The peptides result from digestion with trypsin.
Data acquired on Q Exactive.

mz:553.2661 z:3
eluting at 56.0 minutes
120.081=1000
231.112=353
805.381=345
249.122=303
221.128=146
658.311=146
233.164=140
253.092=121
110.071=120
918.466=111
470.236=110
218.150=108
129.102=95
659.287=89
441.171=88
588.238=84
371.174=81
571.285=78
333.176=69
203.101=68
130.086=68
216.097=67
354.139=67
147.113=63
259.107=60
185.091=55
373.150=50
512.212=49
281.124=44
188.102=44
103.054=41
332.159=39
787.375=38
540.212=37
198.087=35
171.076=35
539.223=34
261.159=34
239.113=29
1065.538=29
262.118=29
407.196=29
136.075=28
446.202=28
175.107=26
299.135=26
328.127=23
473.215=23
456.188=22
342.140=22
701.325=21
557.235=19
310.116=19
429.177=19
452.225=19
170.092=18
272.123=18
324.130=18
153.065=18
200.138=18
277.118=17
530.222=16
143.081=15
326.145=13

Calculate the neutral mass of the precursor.
Using (m/z − 1.00728) × 3, the mass is 1656.776 Da.

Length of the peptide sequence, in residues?
Length: 14 residues.

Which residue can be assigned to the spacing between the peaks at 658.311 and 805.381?
The interval measures 147.070 and matches phenylalanine (F), residue mass 147.068.

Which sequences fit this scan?
EFNTTFIFSTHDAK
How sure: 99%

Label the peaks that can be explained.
{"F immonium": 120.08, "y7": 805.38, "a2": 249.12, "y6": 658.31, "FI-CO internal": 233.16, "HD internal": 253.09, "H immonium": 110.07, "y8": 918.47, "y4": 470.24, "y2": 218.15, "y1-H2O": 129.10, "STHD internal": 441.17, "y5": 571.29, "y3": 333.18, "TT internal": 203.10, "y1-NH3": 130.09, "NT internal": 216.10, "THD internal": 354.14, "y1": 147.11, "b2-H2O": 259.11, "TT-H2O internal": 185.09, "b3-H2O": 373.15, "NT-CO internal": 188.10, "y7-H2O": 787.38, "NT-H2O internal": 198.09, "FI internal": 261.16, "TH internal": 239.11, "y9": 1065.54, "FN internal": 262.12, "TT-CO internal": 175.11, "FSTH internal": 473.22, "y4-H2O": 452.23, "HDA internal": 324.13, "y2-H2O": 200.14, "b2": 277.12, "STH internal": 326.15}

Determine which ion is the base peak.
The ion F immonium gives the peak at m/z 120.081; it corresponds to the immonium ion of phenylalanine.